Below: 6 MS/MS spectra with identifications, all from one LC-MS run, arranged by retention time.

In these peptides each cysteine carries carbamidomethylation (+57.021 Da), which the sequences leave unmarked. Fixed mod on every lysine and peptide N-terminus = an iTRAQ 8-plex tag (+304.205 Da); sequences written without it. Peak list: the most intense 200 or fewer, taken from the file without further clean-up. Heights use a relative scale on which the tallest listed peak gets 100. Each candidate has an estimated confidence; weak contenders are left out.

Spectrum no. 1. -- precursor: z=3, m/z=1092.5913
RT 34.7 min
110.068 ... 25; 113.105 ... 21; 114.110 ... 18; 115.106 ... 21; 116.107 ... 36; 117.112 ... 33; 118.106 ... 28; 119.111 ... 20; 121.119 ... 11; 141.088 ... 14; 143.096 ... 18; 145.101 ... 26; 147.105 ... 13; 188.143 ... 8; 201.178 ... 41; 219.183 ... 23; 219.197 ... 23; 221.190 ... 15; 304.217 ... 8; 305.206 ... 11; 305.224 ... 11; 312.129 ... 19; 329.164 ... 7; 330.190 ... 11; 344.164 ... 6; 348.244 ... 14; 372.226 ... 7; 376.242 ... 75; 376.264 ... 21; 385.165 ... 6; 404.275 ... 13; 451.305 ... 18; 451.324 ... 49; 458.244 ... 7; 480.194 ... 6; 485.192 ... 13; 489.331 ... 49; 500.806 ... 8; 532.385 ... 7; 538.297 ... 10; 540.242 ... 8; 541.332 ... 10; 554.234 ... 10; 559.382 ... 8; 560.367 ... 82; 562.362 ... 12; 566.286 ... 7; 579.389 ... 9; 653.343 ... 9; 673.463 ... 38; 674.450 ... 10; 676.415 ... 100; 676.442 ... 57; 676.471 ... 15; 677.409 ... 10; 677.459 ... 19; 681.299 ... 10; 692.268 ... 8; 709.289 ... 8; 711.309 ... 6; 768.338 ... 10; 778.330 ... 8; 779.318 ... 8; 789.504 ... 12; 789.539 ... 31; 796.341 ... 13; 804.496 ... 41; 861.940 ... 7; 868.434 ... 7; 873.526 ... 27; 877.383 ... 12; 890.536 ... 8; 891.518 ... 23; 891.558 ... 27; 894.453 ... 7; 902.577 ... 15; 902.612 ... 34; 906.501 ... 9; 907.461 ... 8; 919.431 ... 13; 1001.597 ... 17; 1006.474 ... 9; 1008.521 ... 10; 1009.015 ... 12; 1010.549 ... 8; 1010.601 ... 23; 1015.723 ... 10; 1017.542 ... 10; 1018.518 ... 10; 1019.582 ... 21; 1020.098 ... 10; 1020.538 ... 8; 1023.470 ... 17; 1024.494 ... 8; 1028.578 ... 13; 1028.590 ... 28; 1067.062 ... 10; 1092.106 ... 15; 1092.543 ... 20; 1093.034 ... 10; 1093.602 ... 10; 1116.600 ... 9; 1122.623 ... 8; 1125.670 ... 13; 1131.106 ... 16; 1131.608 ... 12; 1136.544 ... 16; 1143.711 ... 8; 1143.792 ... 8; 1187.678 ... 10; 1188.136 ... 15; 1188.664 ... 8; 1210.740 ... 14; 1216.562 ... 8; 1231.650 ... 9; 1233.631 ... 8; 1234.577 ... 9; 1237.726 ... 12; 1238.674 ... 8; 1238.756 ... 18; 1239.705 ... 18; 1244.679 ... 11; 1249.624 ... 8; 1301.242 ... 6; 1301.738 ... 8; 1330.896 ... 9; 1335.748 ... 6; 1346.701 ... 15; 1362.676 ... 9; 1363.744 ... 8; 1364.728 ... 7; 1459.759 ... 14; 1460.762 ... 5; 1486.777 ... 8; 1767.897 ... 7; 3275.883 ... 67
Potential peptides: {"AIAIMSHPIPNTGDSHSVQIILPQK": "99%"}
Formula: C132[13C]14H243N39[15N]2O41S; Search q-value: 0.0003
Labelled peaks: 560.37 b3, 3275.88 precursor, 676.44 y3, 451.32 y1, 489.33 b2, 804.50 b5, 673.46 b4, 116.11 reporter ion, 902.61 y5, 117.11 reporter ion, 118.11 reporter ion, 1028.59 b7, 873.53 b6-18, 110.07 imm H, 891.52 b6, 1010.60 b7-18, 115.11 reporter ion, 113.11 reporter ion, 1019.58 y16(2+), 119.11 reporter ion, 114.11 reporter ion, 1238.76 b9, 1131.11 b19(2+), 1210.74 a9, 1125.67 b8, 789.50 y4, 1009.02 b17-18(2+) iso1, 562.36 y2-17, 1131.61 b19(2+) iso1, 121.12 reporter ion, 1008.52 b17-18(2+), 1017.54 b17(2+), 1067.06 b18(2+), 579.39 y2, 1010.55 y16-18(2+), 532.39 a3

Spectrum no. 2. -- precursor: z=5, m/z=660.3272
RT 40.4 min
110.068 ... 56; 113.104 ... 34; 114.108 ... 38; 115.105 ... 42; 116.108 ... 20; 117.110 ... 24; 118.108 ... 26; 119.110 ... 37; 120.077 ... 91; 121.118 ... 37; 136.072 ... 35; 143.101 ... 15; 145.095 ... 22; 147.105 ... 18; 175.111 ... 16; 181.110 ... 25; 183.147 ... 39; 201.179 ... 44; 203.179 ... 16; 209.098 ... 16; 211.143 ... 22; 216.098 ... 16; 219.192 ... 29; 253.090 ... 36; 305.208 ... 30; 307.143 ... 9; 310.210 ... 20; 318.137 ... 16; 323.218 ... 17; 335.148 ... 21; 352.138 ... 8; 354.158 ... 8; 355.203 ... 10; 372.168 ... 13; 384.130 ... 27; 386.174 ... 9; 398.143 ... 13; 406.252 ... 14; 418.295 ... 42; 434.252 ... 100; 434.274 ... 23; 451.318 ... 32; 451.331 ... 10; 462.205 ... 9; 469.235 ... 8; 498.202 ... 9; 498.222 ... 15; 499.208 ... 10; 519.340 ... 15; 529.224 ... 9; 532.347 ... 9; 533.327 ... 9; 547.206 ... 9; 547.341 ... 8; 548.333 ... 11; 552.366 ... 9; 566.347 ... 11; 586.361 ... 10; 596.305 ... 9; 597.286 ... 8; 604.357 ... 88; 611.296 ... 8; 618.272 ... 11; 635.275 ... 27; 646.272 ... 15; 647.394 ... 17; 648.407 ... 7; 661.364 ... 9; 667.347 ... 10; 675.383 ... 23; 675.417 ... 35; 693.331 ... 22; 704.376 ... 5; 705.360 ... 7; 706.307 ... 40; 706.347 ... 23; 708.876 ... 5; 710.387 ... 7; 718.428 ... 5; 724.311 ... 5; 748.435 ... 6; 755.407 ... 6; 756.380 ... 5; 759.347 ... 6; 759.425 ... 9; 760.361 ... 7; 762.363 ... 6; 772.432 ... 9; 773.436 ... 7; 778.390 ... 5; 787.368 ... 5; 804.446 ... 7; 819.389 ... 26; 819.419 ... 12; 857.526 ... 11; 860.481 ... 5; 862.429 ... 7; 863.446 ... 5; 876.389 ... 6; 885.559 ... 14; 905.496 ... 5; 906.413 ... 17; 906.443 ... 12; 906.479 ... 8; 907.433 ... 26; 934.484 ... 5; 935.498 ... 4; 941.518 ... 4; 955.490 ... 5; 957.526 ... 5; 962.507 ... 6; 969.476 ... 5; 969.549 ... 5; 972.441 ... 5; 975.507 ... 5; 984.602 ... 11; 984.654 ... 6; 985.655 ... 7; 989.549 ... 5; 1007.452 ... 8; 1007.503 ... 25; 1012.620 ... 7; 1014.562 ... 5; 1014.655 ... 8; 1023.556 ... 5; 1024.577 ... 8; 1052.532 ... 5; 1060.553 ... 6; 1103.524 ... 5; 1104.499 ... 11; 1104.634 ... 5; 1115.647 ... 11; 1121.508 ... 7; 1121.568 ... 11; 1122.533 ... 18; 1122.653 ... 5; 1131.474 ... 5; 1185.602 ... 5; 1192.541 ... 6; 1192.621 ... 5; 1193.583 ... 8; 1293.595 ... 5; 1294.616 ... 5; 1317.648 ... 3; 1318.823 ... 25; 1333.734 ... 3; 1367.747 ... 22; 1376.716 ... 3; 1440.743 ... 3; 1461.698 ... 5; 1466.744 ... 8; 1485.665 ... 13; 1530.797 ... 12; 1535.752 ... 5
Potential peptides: {"ELGAPIVMHNYLTGGFTANTSLAHYCR": "90%"}
Formula: C139[13C]7H225N40[15N]O42S2; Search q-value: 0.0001
Labelled peaks: 434.25 b1, 604.36 b3, 110.07 imm H, 115.11 reporter ion, 706.31 y5, 114.11 reporter ion, 119.11 reporter ion, 121.12 reporter ion, 113.10 reporter ion, 635.28 y4, 118.11 reporter ion, 819.39 y6, 117.11 reporter ion, 675.38 b4, 335.15 y2, 116.11 reporter ion, 310.21 internal PIV, 906.41 y7, 216.10 internal TGG, 318.14 y4(2+), 498.22 y3, 519.34 a2, 406.25 a1, 372.17 internal AHY, 1115.65 b8, 1104.50 y9-17, 984.60 b7, 586.36 b3-18, 547.34 b2, 1007.45 y8, 1121.51 y9, 1192.54 y10, 1293.60 y11

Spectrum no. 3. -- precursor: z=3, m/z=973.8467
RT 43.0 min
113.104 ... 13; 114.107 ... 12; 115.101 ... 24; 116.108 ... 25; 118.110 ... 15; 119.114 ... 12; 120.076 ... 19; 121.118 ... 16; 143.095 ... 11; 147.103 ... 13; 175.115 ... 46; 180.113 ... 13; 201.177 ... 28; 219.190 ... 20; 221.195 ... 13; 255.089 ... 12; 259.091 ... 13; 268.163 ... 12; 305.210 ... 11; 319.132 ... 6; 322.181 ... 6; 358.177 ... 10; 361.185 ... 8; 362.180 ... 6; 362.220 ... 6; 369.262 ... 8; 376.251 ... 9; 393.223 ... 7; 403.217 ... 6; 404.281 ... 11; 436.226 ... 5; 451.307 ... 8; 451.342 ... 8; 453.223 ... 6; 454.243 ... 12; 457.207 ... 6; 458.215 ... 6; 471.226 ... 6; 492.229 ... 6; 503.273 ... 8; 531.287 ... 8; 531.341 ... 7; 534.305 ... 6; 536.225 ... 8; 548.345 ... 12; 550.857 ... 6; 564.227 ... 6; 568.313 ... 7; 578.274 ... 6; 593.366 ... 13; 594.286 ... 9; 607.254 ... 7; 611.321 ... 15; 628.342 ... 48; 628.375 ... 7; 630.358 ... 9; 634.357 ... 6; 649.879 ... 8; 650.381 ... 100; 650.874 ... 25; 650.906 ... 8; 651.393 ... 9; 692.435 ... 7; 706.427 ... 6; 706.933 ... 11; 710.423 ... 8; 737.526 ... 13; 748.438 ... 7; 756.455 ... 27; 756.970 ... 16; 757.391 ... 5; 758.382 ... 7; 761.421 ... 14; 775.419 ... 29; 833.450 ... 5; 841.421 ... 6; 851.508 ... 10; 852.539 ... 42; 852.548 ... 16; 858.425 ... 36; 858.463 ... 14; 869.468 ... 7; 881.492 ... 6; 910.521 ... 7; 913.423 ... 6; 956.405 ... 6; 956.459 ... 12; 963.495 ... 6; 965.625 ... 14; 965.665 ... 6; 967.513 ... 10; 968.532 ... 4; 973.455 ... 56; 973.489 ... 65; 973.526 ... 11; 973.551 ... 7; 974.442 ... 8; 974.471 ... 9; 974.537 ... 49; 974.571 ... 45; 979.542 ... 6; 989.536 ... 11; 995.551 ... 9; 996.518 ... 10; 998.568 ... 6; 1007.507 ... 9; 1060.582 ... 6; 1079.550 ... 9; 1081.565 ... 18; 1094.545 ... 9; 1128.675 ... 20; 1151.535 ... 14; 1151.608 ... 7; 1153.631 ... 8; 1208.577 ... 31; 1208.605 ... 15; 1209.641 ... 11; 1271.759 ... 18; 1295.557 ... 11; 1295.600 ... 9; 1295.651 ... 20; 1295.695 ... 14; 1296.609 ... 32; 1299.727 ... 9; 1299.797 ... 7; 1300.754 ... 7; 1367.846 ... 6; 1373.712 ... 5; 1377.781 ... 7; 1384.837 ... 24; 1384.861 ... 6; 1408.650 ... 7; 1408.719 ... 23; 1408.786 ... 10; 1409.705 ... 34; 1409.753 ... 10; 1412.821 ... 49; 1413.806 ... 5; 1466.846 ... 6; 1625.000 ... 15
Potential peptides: {"KDLYGNIVLSGGSTMFPGIADR": "99%"}
Formula: C116[13C]14H211N33[15N]2O38S; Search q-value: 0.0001
Labelled peaks: 650.38 b6(2+), 1412.82 b7, 628.34 y6, 852.54 b2, 1208.58 y12, 775.42 y7, 756.46 b8(2+), 116.11 reporter ion, 1384.84 a7, 1408.72 y14, 1128.68 b4, 1271.76 a6, 121.12 reporter ion, 611.32 y6-17, 118.11 reporter ion, 1625.00 b9, 1151.54 y11, 965.63 b3, 113.10 reporter ion, 593.37 b5(2+), 737.53 b1, 119.11 reporter ion, 114.11 reporter ion, 706.93 b7(2+), 1295.60 y13, 1007.51 y9, 1299.73 b6, 1094.55 y10, 361.19 y3, 369.26 b1(2+), 531.29 y5, 758.38 y7-17, 998.57 b14-18(2+), 757.39 y7-18

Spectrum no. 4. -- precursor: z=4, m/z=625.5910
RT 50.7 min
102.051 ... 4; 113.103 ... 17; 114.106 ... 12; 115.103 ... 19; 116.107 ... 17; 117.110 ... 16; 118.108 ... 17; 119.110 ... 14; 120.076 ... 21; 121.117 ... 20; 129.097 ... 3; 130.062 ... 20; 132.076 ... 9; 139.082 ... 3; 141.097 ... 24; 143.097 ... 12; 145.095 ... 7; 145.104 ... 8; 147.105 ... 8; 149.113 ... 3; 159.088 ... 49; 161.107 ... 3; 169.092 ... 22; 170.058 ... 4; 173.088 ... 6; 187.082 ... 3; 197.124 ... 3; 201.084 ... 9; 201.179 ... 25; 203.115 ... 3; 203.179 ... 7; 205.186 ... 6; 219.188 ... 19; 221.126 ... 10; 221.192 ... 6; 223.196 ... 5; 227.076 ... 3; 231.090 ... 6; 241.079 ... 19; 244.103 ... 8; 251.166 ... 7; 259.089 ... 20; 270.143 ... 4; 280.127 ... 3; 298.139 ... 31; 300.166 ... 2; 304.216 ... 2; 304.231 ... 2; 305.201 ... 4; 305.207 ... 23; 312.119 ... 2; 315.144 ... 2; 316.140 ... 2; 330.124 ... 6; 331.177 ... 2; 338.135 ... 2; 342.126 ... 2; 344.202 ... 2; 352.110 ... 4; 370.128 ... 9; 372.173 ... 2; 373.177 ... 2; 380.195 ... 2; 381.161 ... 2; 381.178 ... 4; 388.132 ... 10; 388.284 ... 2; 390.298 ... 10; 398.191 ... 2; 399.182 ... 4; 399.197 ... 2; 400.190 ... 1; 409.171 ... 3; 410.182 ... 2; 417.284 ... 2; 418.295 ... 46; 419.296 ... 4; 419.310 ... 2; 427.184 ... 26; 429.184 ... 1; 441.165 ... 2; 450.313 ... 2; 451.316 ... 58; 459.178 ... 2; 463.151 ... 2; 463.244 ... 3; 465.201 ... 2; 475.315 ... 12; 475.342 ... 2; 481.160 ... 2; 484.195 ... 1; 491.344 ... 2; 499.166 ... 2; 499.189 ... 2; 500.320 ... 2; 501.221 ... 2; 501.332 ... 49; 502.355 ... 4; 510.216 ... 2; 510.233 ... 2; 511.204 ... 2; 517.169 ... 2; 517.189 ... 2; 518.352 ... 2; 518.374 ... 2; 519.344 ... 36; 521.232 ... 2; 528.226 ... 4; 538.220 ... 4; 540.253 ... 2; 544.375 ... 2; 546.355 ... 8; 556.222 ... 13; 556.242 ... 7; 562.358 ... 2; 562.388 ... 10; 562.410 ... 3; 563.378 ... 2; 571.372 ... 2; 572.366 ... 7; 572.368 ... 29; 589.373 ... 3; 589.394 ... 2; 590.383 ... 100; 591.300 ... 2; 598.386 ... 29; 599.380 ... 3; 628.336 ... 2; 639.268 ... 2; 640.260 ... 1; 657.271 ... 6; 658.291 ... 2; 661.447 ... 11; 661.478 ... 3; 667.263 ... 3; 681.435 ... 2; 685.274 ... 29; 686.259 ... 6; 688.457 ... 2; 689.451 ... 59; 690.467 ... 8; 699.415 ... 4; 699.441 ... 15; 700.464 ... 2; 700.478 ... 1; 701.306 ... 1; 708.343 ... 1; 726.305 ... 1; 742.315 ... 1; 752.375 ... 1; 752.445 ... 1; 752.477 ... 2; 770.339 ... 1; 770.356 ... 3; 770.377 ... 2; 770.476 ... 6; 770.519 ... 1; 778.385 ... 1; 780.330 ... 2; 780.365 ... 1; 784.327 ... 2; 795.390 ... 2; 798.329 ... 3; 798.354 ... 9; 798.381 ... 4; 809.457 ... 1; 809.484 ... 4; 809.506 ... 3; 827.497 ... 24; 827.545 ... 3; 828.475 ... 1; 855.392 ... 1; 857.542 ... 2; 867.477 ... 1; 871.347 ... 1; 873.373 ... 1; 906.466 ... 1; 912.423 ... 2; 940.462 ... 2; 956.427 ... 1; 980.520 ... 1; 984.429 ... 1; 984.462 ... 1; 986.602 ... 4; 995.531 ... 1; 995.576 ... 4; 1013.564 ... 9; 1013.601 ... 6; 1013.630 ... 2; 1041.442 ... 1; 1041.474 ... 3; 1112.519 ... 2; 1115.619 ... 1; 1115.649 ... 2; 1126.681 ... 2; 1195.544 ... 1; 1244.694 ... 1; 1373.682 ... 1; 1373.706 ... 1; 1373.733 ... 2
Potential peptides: {"ITAVPAEEEEIWGATFK": "99%"}
Formula: C101[13C]14H179N25[15N]2O34; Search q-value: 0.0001
Labelled peaks: 590.38 b3, 689.45 b4, 451.32 y1, 501.33 b2-18, 418.30 b1, 519.34 b2, 298.14 internal PAE, 685.27 internal PAEEEE, 598.39 y2, 572.37 b3-18, 427.18 internal PAEE, 827.50 y5, 121.12 reporter ion, 115.10 reporter ion, 118.11 reporter ion, 113.10 reporter ion, 116.11 reporter ion, 117.11 reporter ion, 699.44 y3, 119.11 reporter ion, 556.22 internal PAEEE, 114.11 reporter ion, 390.30 a1, 562.39 a3, 1013.56 y6, 770.48 y4, 809.48 y5-18, 995.58 y6-18, 419.30 b1 iso1, 986.60 b7, 280.13 internal PAE-18, 315.14 internal WGA, 491.34 a2, 681.44 y3-18, 1126.68 y7, 501.22 internal EEEI, 752.48 y4-18, 857.54 b6, 1115.62 b8, 1373.71 b10, 1244.69 b9

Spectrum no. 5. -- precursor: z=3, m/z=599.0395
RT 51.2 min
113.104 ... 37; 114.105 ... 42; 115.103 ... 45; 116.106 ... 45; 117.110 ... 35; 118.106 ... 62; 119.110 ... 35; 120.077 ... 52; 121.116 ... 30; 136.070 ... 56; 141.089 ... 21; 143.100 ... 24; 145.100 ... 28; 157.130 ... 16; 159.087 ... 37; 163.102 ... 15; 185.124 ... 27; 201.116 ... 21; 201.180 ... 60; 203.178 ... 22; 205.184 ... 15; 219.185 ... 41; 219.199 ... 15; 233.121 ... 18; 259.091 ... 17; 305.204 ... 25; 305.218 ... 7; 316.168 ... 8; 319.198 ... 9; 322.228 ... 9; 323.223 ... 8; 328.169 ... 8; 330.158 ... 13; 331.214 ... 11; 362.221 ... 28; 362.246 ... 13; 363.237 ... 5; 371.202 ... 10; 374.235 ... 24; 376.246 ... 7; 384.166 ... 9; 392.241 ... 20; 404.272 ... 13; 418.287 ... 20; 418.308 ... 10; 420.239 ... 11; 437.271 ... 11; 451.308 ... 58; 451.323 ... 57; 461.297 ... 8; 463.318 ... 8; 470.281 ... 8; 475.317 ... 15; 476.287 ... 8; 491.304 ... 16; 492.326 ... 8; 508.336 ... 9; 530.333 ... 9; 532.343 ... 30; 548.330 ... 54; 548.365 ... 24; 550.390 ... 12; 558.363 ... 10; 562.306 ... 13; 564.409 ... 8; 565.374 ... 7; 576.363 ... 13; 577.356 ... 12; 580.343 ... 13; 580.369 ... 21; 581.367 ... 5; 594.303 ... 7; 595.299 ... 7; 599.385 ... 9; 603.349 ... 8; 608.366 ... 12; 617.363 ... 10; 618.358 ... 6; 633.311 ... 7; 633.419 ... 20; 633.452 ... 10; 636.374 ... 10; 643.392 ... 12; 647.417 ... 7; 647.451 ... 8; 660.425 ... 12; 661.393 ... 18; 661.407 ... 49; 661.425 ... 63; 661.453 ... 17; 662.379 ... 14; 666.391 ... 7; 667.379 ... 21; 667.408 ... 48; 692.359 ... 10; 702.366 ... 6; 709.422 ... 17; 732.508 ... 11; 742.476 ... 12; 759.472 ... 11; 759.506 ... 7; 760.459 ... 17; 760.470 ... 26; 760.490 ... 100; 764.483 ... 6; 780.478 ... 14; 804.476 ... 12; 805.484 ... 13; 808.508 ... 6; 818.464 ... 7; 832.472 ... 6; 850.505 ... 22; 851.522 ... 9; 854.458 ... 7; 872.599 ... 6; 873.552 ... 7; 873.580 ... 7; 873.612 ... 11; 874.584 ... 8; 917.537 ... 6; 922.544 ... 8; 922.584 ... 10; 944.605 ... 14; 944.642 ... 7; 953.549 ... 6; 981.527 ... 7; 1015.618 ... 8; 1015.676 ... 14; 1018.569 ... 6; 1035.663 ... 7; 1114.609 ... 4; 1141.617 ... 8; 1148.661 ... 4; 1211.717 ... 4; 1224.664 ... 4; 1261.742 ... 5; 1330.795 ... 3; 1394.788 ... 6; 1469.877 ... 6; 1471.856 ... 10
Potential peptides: {"SVGLVLAALSEK": "99%"}
Formula: C67[13C]14H143N19[15N]2O23; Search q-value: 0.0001
Labelled peaks: 760.49 b5, 661.43 b4, 118.11 reporter ion, 451.32 y1, 548.33 b3, 116.11 reporter ion, 115.10 reporter ion, 114.11 reporter ion, 113.10 reporter ion, 117.11 reporter ion, 119.11 reporter ion, 121.12 reporter ion, 580.37 y2, 392.24 b1, 491.30 b2, 780.48 y4, 944.61 b7, 742.48 b5-18, 851.52 y5, 530.33 b3-18, 922.54 y6, 463.32 a2, 873.58 b6

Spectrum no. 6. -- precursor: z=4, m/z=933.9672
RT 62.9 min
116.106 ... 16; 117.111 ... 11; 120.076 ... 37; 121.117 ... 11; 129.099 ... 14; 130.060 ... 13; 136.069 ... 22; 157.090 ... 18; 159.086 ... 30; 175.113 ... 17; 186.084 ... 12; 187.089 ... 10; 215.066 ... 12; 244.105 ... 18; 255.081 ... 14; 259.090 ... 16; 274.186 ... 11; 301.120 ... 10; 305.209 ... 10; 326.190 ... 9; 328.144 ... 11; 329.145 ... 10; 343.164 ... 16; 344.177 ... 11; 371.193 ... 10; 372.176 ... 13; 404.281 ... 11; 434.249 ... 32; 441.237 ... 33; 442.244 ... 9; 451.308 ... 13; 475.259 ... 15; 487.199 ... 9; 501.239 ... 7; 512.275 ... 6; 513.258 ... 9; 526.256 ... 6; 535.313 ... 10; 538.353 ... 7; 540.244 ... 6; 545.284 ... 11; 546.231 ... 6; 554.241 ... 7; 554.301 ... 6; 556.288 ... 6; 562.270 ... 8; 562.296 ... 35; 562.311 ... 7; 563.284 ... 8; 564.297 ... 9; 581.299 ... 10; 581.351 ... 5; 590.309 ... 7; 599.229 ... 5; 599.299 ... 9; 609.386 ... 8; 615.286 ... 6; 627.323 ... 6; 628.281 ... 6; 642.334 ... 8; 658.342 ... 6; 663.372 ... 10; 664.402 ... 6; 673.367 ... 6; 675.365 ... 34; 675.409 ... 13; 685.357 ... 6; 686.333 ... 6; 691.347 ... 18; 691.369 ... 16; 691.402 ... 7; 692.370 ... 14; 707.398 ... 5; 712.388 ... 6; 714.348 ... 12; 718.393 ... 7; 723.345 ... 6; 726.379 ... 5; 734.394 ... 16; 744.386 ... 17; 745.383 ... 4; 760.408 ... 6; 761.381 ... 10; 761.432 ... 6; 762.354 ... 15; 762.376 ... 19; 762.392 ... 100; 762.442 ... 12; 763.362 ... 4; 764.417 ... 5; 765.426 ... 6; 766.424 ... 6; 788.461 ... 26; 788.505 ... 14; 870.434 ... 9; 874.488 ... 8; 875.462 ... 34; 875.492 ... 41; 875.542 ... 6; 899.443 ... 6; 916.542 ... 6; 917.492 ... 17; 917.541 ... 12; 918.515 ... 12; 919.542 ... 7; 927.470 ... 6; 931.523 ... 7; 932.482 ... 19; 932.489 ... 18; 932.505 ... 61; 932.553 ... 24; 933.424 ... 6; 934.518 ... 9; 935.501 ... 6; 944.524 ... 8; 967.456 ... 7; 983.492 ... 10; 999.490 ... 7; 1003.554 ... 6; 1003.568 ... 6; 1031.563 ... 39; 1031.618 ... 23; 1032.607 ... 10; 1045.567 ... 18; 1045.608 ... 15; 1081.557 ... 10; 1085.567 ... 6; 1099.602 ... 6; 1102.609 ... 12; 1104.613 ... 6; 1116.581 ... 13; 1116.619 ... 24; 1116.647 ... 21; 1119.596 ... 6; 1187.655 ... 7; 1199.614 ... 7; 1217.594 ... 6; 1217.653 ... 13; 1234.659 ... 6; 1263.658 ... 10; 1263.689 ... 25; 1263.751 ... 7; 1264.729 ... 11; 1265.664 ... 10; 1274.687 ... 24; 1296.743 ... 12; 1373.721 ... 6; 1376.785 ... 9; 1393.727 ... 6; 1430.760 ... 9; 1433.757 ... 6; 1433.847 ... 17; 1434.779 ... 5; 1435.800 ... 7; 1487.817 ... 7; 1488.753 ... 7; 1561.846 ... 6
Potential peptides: {"EEQAIGVADGVGGWADVGVNAGLFAQELISNSVR": "98%"}
Formula: C156[13C]7H258N45[15N]O54; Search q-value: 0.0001
Labelled peaks: 762.39 b4, 875.49 b5, 1031.56 b7, 562.30 y5, 675.37 y6, 434.25 b1, 788.46 y7, 1116.62 y10, 1045.57 y9, 691.35 b3, 744.39 b4-18, 917.49 y8, 734.39 a4, 116.11 reporter ion, 475.26 y4, 1217.65 b9, 1102.61 b8, 117.11 reporter ion, 274.19 y2, 545.28 b2-18, 121.12 reporter ion, 371.19 internal QEL, 535.31 a2, 329.15 internal EQA, 1263.66 y11, 663.37 a3, 1430.76 b12, 1199.61 b9-18, 1433.76 y13, 1373.72 b11, 1085.57 b8-17, 658.34 y6-17, 1003.57 a7, 745.38 b4-18 iso1

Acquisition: Sample origin: Arachis hypogaea. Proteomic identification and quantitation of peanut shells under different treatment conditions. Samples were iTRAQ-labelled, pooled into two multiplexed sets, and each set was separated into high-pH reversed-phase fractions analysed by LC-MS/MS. The sample: run type: fraction series; material: shell; extract: high-pH reversed-phase peptide fraction; itraq channels: mixed treatment conditions. Cleaved with trypsin. Measured on TripleTOF 5600.